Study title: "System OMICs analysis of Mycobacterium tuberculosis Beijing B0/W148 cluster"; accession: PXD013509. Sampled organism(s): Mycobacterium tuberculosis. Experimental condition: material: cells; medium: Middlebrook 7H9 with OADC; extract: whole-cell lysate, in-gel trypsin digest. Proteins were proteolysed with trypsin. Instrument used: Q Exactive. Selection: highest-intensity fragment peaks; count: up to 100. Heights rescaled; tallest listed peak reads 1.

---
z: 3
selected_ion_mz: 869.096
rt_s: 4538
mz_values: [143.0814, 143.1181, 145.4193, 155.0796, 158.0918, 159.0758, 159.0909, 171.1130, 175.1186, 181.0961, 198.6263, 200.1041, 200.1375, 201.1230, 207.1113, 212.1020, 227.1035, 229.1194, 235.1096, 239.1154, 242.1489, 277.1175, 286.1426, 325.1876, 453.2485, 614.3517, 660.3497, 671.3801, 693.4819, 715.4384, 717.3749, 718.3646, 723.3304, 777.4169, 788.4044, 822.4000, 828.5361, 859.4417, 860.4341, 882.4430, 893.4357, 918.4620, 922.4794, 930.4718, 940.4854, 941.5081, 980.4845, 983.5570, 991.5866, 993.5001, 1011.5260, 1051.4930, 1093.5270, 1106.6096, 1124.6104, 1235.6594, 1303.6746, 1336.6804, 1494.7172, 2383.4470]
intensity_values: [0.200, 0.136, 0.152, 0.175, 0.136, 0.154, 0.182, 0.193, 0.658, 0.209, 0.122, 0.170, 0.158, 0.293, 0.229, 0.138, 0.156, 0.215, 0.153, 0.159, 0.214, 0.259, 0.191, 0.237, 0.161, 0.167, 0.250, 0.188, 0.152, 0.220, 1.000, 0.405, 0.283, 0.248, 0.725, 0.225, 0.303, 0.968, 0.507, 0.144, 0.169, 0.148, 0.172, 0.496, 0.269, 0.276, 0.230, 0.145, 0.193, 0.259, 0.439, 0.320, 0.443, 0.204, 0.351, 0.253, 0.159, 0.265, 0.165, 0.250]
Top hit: ELNGHLLYALGDSEYAAAGGWLER (confidence 90%)
Formula: C117H173N31O37; Monoisotopic mass: 2604.2609 Da; Backbone bonds with an ion: 11 of 23; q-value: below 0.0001; Source protein: Isocitrate lyase 2 (icl2, Q8VJU4); Species: Mycobacterium tuberculosis; Neutral mass: 2604.266 Da; Order taken from the database: E1-L7, G11-E14, G20-E23
Labelled peaks:
- y1, 175.1186
- y5, 660.3497
- y6, 717.3749
- y7, 788.4044
- y8, 859.4417
- y9, 930.4718
- y10, 1093.5270
- b7, 777.4169
- b8, 940.4854
- b9, 1011.5260
- b10, 1124.6104
- y1-NH3, 158.0918
- b8-H2O, 922.4794
- b9-H2O, 993.5001
- b10-H2O, 1106.6096
- b14-H2O, 1494.7172
- internal-AA, 143.0814
- internal-LG-CO, 143.1181
- internal-LG, 171.1130
- internal-AAG, 200.1041
- internal-YA-CO, 207.1113
- internal-YA, 235.1096
- internal-ALG, 242.1489
- imm W, 159.0909